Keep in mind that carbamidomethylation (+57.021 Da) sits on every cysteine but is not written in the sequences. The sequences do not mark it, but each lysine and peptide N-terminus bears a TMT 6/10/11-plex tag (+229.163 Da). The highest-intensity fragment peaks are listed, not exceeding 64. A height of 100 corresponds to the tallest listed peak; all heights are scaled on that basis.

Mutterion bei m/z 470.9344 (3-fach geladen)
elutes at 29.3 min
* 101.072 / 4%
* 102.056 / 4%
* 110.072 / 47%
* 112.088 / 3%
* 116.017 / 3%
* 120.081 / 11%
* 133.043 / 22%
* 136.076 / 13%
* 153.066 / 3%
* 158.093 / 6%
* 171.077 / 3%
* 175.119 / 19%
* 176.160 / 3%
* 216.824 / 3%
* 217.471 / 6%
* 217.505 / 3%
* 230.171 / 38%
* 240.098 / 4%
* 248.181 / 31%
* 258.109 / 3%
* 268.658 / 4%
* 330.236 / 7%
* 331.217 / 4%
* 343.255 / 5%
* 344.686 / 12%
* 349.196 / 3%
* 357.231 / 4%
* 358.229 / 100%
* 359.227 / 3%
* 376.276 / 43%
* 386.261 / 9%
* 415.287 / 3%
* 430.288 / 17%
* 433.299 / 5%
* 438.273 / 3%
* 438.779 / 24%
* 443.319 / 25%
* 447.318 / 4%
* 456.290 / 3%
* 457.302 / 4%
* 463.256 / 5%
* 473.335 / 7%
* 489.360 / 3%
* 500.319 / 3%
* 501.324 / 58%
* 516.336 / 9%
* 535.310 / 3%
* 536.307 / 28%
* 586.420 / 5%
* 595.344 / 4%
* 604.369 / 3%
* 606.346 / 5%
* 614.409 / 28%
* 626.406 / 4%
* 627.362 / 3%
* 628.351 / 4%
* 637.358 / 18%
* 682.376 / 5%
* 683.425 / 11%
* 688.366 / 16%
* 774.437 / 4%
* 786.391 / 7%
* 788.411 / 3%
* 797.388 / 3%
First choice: TVALCTCK, 0.99
PTMs: only the fixed ones; Molecular formula: C54[13C]8H109N13[15N]2O17S2; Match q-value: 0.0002; Order not fixed by the main ion series: none
What each peak is: {"133.043": "imm C(cam)", "230.171": "intact tag", "268.658": "y(2)++", "331.217": "b(1)", "376.276": "y(1)", "430.288": "b(2)", "501.324": "b(3)", "536.307": "y(2)", "614.409": "b(4)", "637.358": "y(3)", "774.437": "b(5)", "797.388": "y(4)"}

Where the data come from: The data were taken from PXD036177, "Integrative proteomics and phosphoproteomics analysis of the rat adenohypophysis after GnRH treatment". Organism of origin: Rattus norvegicus. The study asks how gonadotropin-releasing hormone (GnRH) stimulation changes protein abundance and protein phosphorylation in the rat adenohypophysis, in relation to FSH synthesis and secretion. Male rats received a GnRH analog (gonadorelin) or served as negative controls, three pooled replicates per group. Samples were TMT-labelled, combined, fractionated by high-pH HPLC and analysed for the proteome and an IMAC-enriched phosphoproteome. The sample: material: adenohypophysis; multiplexed conditions: negative control and GnRH (gonadorelin) treated. Proteins were proteolysed with trypsin. Fragmentation by HCD; spectra measured on Q Exactive HF.